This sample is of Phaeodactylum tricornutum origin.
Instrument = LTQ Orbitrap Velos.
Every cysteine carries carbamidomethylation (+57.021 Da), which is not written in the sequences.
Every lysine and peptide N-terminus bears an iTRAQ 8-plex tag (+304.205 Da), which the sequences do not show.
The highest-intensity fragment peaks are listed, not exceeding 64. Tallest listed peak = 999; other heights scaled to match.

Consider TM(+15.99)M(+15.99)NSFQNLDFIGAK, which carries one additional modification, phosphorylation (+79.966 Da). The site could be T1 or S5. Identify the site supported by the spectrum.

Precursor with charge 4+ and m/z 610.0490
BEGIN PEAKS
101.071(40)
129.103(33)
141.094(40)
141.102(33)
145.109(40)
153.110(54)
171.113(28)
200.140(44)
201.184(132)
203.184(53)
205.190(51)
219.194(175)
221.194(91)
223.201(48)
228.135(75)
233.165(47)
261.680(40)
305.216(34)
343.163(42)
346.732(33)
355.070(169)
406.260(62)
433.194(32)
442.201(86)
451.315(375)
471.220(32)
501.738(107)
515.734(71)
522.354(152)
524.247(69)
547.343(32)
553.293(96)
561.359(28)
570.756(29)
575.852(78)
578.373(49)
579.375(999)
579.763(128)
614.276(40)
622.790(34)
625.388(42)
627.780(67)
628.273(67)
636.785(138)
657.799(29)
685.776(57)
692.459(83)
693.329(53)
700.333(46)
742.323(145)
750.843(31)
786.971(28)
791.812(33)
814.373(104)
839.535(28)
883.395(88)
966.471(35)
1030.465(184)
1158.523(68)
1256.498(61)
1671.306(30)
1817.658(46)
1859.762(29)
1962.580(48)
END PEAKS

Checked against b1 at 406.260, b2 at 553.293 and b4 at 814.373: S5 fits, no fit for T1. The modification is assigned to S5: TM(+15.99)M(+15.99)NS(+79.97)FQNLDFIGAK.

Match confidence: 0.99
Peak labels: [(579.375, "y3"), (451.315, "y1"), (1030.465, "b6-H3PO4"), (522.354, "y2"), (814.373, "b4"), (553.293, "b2"), (883.395, "b5-H3PO4"), (692.459, "y4"), (228.135, "internal NL"), (1158.523, "b7-H3PO4"), (406.260, "b1"), (1256.498, "b7"), (700.333, "b3"), (200.140, "internal NL-CO"), (343.163, "internal NLD"), (101.071, "imm. Q"), (261.680, "y2^2"), (305.216, "tag ion"), (346.732, "y4^2"), (471.220, "internal QNLD"), (561.359, "y3-H2O"), (171.113, "internal IG"), (839.535, "y5")]